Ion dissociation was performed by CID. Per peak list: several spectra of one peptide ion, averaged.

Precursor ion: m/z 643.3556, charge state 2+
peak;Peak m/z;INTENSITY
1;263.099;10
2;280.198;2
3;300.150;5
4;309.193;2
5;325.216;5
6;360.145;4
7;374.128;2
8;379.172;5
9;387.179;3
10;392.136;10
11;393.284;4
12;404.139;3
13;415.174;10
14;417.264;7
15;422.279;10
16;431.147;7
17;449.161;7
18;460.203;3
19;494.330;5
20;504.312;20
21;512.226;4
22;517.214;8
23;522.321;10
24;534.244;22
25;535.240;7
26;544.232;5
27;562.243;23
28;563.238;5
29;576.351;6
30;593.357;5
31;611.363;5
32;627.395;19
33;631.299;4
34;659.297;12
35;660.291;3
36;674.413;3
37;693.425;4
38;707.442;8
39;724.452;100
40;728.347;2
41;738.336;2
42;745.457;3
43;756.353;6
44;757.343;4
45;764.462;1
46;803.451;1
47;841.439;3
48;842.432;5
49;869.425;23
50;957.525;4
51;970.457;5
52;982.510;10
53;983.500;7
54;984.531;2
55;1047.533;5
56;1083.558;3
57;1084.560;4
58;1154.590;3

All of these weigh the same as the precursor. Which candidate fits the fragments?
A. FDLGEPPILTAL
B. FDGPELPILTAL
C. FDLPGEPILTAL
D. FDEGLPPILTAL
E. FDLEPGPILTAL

Choice D (FDEGLPPILTAL). Tally of matched b and y ions: 11 for A, 9 for B, 9 for C, 13 for D and 9 for E.

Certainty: 99%
Assignments: 263.099 b2, 300.150 int. EGL, 374.128 b3-H2O, 392.136 b3, 415.174 int. DEGL, 417.264 y4, 431.147 b4-H2O, 449.161 b4, 522.321 int. PPILT, 534.244 a5, 535.240 a5 isotope, 544.232 b5-H2O, 562.243 b5, 563.238 b5 isotope, 593.357 int. PPILTA, 627.395 y6, 631.299 a6, 659.297 b6, 660.291 b6 isotope, 724.452 y7, 728.347 a7, 738.336 b7-H2O, 756.353 b7, 757.343 b7 isotope, 841.439 a8, 869.425 b8, 982.510 b9, 983.500 b9 isotope, 1083.558 b10, 1084.560 b10 isotope, 1154.590 b11